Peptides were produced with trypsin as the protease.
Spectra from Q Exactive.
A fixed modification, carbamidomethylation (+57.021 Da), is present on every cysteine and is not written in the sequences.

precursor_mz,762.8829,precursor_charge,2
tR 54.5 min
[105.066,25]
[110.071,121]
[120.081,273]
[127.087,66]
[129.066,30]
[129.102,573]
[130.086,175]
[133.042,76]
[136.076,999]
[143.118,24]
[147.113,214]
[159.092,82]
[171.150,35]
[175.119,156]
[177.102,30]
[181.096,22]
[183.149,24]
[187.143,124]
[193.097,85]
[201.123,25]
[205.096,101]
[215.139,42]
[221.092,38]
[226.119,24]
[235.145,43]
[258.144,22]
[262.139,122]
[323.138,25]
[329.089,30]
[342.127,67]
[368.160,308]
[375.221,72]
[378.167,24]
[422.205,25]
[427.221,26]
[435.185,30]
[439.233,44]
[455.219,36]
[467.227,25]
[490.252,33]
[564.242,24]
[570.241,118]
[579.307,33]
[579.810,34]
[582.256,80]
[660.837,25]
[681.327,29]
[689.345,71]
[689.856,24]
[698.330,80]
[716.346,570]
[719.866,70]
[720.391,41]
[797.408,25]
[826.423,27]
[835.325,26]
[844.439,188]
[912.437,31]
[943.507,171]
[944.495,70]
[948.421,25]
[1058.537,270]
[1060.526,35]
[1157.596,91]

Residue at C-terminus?
Lysine, K.

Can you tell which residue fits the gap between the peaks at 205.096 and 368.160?
Gap: 163.064 | Match: tyrosine (Y) | Residue mass: 163.063

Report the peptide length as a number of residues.
Residues: 13.

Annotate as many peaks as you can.
147.113 → y1
262.139 → y2
375.221 → y3
490.252 → y4
716.346 → y6
844.439 → y7
943.507 → y8
1058.537 → y9
1157.596 → y10
579.307 → y10++
660.837 → y11++
689.345 → y12++
205.096 → b2
368.160 → b3
467.227 → b4
582.256 → b5
681.327 → b6
129.102 → y1-H2O
130.086 → y1-NH3
698.330 → y6-H2O
826.423 → y7-H2O
564.242 → b5-H2O
177.102 → a2
439.233 → a4
193.097 → int GY-CO
221.092 → int GY
342.127 → int PED
378.167 → int YVD
435.185 → int GYVD
570.241 → int PEDLD
120.081 → Imm-F
136.076 → Imm-Y
579.810 → y10++ isotope

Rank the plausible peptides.
FGYVDVKPEDLDK - 99%

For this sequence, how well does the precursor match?
A theoretical m/z of 762.8827 puts the error at +0.3 ppm.

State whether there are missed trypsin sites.
No, none.

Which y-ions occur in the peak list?
y1, y2, y3, y4, y6, y7, y8, y9, y10, y11 and y12.